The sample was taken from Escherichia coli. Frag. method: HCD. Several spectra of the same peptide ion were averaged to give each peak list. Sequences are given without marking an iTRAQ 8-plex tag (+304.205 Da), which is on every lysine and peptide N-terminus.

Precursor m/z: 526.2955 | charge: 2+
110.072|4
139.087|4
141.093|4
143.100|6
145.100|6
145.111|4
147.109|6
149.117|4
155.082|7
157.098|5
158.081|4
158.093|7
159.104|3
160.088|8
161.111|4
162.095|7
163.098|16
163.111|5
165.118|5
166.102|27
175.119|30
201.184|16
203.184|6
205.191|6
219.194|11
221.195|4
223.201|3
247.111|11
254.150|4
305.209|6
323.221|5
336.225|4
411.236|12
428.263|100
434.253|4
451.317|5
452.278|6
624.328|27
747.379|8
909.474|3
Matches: {"FGDPGVR": "highly likely, 95%"}
Modifications: only the fixed ones
Cleavages seen: 3 of 6
Peak assignments: {"428.263": "y4", "175.119": "y1", "624.328": "b3", "411.236": "y4-17", "155.082": "int(PG)", "158.093": "y1-17", "305.209": "tag ion", "452.278": "b1", "157.098": "int(GV)", "254.150": "int(PGV)"}